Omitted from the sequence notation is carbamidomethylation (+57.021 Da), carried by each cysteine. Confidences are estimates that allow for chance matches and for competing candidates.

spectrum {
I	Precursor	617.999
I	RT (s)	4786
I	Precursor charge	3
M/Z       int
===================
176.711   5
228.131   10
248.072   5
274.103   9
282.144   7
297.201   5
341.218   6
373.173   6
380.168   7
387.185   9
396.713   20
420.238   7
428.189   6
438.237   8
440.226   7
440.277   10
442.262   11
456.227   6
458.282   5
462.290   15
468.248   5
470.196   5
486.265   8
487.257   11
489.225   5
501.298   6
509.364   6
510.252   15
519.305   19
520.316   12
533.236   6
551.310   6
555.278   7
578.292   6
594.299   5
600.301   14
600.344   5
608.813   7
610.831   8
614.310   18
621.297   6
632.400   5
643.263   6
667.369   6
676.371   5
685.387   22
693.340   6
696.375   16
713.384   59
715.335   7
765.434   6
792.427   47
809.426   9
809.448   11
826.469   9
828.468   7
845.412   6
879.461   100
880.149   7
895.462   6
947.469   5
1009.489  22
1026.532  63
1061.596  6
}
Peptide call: NLITGDVLFSCLGTTLK
Est. probability: 0.99
Lower-ranked matches: none found
Chemical formula: C82H138N20O26S
Matched intensity: 62%
Cleavages seen: 11 of 16
Precursor neutral mass: 1850.975 Da
Ions assigned:
879.461 y8
1026.532 y9
713.384 b7
792.427 y7
1009.489 y9-NH3
685.387 a7
396.713 y7 2+
519.305 y5
614.310 b6
462.290 y4
442.262 b4
809.448 b8-NH3
228.131 b2
826.469 b8
274.103 internal-TGD
387.185 internal-ITGD
610.831 y11-H2O 2+
440.226 y8 2+
373.173 internal-TGDV
341.218 b3
501.298 y5-H2O
632.400 y6

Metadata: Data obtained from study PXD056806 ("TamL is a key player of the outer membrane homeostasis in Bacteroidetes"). The sample was prepared from Flavobacterium johnsoniae. Sample conditions: medium: CYE medium. Digest: trypsin. Instrument of acquisition: timsTOF Pro.